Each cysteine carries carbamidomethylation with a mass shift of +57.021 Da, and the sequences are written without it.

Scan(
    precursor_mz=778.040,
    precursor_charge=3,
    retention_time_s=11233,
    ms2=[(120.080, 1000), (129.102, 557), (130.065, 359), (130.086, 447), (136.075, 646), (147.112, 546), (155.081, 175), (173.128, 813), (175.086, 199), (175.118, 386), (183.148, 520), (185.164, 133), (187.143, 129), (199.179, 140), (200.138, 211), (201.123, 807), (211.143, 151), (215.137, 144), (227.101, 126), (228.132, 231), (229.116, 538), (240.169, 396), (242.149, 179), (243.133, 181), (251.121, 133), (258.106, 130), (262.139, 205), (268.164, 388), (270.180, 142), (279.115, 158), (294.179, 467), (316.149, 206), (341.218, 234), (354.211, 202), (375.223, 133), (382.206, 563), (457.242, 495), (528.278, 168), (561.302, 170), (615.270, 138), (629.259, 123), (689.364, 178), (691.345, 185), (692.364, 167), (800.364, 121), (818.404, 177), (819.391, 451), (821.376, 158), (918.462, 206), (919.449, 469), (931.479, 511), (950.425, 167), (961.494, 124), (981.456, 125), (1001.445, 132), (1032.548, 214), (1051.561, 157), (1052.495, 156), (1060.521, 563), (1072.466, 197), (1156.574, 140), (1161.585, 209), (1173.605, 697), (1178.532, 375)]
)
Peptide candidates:
- TVDLQDAEEAVELVQ(deam)YAYFK (confidence 98%)
Modified residues: deamidation on Q15
Cleavages seen: 12 of 19
Protein's organism: Homo sapiens
Fragment matches: 120.08 F immonium | 129.10 y1-H2O | 130.09 y1-NH3 | 136.08 Y immonium | 147.11 y1 | 173.13 a2 | 201.12 b2 | 294.18 y2 | 316.15 b3 | 457.24 y3 | 528.28 y4 | 691.35 y5 | 919.45 y7 | 1001.45 b9 | 1032.55 y8 | 1072.47 b10 | 1161.59 y9

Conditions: Species of origin: Homo sapiens. Digestion protease: trypsin. Fragmentation was carried out by HCD.